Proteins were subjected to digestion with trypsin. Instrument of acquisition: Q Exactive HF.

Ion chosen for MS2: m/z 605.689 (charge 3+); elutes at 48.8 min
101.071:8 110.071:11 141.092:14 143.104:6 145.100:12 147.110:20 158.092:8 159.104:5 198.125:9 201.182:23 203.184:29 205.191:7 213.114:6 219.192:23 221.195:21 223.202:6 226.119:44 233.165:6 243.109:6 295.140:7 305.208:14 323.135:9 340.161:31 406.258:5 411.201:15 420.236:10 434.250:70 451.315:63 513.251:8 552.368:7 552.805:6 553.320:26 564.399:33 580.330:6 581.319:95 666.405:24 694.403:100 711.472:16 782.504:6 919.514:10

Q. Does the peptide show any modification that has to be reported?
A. Yes, it is modified: an iTRAQ 8-plex tag on the N-terminus and an iTRAQ 8-plex tag on K10.

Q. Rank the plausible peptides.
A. (+304.21)-EFLPQNAFLK(+304.21) (prob. 99%)

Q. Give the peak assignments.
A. 451.315 (y1), 564.399 (y2), 711.472 (y3), 782.504 (y4), 434.250 (b1), 581.319 (b2), 694.403 (b3), 919.514 (b5), 406.258 (a1), 553.320 (a2), 666.405 (a3), 198.125 (internal PQ-CO), 226.119 (internal PQ), 243.109 (internal QN), 340.161 (internal PQN), 101.071 (Q immonium), 305.208 (tag ion)